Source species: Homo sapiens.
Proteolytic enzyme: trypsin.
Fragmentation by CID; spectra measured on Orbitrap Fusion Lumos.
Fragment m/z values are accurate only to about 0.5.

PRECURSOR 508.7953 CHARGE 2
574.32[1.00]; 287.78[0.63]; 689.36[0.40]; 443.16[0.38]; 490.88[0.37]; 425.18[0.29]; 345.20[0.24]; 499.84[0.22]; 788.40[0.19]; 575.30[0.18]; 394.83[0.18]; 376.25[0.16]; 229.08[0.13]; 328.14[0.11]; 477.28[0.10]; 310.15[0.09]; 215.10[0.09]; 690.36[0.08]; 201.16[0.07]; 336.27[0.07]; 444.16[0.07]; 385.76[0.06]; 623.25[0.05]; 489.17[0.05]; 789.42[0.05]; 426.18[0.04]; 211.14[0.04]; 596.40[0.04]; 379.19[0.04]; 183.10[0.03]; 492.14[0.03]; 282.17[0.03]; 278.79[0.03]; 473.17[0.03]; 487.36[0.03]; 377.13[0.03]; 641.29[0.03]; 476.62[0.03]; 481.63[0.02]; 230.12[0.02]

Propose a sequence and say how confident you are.
EVVDPTK[TMT6plex] [99%]

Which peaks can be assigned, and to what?
376.25 (y1); 477.28 (y2); 574.32 (y3); 689.36 (y4); 345.20 (y4^2); 788.40 (y5); 394.83 (y5^2); 229.08 (b2); 328.14 (b3); 443.16 (b4); 641.29 (b6); 211.14 (b2-H2O); 310.15 (b3-H2O); 425.18 (b4-H2O); 623.25 (b6-H2O); 201.16 (a2); 499.84 (parent-H2O^2); 377.13 (y1 M+1); 444.16 (b4 M+1); 575.30 (y3 M+1); 690.36 (y4 M+1); 789.42 (y5 M+1)

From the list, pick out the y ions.
y1, y2, y3, y4 and y5.